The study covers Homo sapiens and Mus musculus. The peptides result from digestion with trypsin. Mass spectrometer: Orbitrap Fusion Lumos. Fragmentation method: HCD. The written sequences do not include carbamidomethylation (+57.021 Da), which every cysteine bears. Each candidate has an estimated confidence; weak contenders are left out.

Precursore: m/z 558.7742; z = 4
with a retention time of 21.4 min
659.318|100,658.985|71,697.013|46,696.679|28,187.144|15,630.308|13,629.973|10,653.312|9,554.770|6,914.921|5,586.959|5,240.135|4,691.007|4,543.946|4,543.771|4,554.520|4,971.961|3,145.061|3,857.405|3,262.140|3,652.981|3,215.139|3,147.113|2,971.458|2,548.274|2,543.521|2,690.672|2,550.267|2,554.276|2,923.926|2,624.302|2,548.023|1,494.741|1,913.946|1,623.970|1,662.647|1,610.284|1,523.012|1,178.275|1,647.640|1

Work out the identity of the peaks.
147.113 = y1, 262.140 = y2, 554.276 = y9++, 543.946 = y13+++, 586.959 = y14+++, 629.973 = y15+++, 658.985 = y16+++, 696.679 = y17+++, 145.061 = b1, 494.741 = b8++, 240.135 = b2-H2O, 554.520 = parent-NH3++++, 554.770 = parent-NH3++++ 13C, 630.308 = y15+++ 13C, 659.318 = y16+++ 13C, 697.013 = y17+++ 13C

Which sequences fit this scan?
[Carbamyl]-TLSEETRQHQARAQYQDK
P(correct): 0.85

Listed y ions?
y1, y2, y9, y13, y14, y15, y16 and y17.

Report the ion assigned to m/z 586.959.
Ion: y14+++. m/z: 586.959. Corresponds to the last 14 residues (ETRQHQARAQYQDK), charge 3+.